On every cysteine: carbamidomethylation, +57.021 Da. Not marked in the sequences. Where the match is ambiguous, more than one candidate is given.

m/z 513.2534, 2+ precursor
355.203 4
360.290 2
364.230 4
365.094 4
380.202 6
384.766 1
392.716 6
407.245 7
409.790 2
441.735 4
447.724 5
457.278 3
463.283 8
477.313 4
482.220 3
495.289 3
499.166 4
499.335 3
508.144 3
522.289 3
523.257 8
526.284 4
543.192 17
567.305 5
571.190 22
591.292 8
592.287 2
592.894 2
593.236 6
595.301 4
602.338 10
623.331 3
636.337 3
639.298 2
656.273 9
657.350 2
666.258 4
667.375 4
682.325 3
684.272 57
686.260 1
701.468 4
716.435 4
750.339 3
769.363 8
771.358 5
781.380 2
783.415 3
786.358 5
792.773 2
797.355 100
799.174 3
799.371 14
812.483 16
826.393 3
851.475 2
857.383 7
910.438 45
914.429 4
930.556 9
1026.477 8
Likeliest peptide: DSCAHLLIP
Estimated confidence: 0.75
Observed mass: 1024.492 Da
Ions assigned: [(482.220, "int(CAHL)"), (571.190, "b5"), (666.258, "b6-H2O"), (684.272, "b6"), (769.363, "a7"), (797.355, "b7"), (910.438, "b8")]

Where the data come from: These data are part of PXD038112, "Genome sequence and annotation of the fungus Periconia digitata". The sample under study is from Periconia digitata. Enzyme used for proteolysis: trypsin. Which instrument? timsTOF Pro.